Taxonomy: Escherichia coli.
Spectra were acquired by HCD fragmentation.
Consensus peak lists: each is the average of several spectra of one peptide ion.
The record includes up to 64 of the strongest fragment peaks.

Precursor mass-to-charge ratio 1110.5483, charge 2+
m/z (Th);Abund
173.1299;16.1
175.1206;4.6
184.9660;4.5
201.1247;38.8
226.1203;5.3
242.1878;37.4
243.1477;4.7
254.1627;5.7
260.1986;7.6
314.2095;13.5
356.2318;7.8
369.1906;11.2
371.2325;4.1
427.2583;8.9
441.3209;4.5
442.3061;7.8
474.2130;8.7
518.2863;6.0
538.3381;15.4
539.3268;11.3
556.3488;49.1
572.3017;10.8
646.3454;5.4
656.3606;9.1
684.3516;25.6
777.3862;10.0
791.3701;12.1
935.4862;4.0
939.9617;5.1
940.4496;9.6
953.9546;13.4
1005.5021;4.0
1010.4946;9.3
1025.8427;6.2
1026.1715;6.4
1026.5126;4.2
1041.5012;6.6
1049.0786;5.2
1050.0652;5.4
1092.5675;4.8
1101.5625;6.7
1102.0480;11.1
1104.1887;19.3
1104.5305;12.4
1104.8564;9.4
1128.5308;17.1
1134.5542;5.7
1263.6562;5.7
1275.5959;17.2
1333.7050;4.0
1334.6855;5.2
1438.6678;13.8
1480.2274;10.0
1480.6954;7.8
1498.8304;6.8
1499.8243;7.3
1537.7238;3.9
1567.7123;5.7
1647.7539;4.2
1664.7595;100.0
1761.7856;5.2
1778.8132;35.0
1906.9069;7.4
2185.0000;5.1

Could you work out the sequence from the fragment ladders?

The neutral mass calculated from the precursor m/z 1110.5483 and charge 2+ is 2219.082 Da.

y-ion series, C-terminus onward, starting at 19.018 (water plus a proton):
y2 260.1986: +241.1808 = possibly K + L/I
y4 518.2863: +258.0877 = a mass that would fit E + E
y5 646.3454: +128.0591 = Q
y6 777.3862: +131.0408 = M
y7 940.4496: +163.0634 = Y
y8 1041.5012: +101.0516 = T
y9 1128.5308: +87.0296 = S
y10 1275.5959: +147.0651 = F
y11 1438.6678: +163.0719 = Y
y12 1567.7123: +129.0445 = E
y13 1664.7595: +97.0472 = P
y14 1778.8132: +114.0537 = N
y15 1906.9069: +128.0937 = K
Final y -> MH+: 313.18 = a stretch of undetermined residues

From the N-terminus, the b series, with one proton (1.007) as its origin:
b2 201.1247: +200.1174 = possibly L/I + S, or T + V
b3 314.2095: +113.0848 = L/I
b4 442.3061: +128.0966 = K
b5 556.3488: +114.0427 = N

Together the steps give [200.1174]LKNPEYFSTYMQ[258.0877][241.1808], with each open stretch written as its mass. I and L are not distinguished.

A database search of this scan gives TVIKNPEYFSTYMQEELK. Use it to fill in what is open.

200.1174 = TV (calculated 200.116)
258.0877 = EE (calculated 258.085)
241.1808 = LK (calculated 241.179)
The whole peptide comes to 2219.082 Da, against 2219.082 measured.

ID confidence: 0.99
Interpreted peaks:
a2: 173.1299
b2: 201.1247
y2-H2O: 242.1878
int(KN): 243.1477
y2: 260.1986
b3: 314.2095
int(IKN): 356.2318
y3-H2O: 371.2325
b4: 442.3061
y4: 518.2863
b5-H2O: 538.3381
b5-NH3: 539.3268
b5: 556.3488
y5: 646.3454
y6: 777.3862
y7: 940.4496
y15++: 953.9546
y16++: 1010.4946
y8: 1041.5012
p-H2O++: 1101.5625
p-NH3++: 1102.0480
y9: 1128.5308
y10: 1275.5959
y11: 1438.6678
y12: 1567.7123
y13: 1664.7595
y14-NH3: 1761.7856
y14: 1778.8132
y15: 1906.9069